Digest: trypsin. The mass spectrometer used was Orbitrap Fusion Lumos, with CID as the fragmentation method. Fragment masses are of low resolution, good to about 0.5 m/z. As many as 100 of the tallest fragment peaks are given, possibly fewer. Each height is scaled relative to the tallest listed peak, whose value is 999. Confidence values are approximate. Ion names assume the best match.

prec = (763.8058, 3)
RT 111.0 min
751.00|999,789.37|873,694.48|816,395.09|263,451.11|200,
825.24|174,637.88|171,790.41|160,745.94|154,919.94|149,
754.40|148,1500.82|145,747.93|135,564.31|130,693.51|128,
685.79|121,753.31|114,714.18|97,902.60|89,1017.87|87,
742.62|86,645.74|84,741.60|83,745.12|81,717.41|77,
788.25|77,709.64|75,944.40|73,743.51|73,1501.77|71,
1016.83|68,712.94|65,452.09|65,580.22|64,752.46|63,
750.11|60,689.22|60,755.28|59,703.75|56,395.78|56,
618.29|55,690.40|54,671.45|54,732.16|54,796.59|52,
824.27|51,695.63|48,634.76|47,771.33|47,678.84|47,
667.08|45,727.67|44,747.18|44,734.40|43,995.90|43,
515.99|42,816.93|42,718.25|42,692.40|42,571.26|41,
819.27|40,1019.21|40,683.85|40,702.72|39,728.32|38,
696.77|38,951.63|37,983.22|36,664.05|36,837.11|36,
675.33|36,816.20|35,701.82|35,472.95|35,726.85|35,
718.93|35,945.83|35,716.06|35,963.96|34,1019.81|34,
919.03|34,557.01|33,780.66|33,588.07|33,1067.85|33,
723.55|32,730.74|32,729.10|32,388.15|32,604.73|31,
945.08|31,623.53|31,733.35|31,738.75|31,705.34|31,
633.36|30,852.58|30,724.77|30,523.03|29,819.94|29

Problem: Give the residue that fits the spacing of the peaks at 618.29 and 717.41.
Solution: Subtraction gives 99.12, which matches the residue mass of valine (V) (99.07).

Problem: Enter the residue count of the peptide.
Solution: Residue count: 16.

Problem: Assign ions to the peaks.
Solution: y1 451.11 | y2 564.31 | y3 692.40 | y4 789.37 | y4++ 395.09 | y5 902.60 | b3 618.29 | b4 717.41 | b10++ 637.88 | b11++ 694.48 | b12 1500.82 | b12++ 751.00 | b15++ 919.94 | y3-NH3 675.33 | b11-H2O++ or b11-NH3++ 685.79 | y1 13C 452.09 | b4 13C 718.25 | y4 13C 790.41 | b12 13C 1501.77

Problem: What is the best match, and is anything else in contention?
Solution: (tmtpro)-VTLVVGASQDIIPQLK(tmtpro) (prob. 0.99)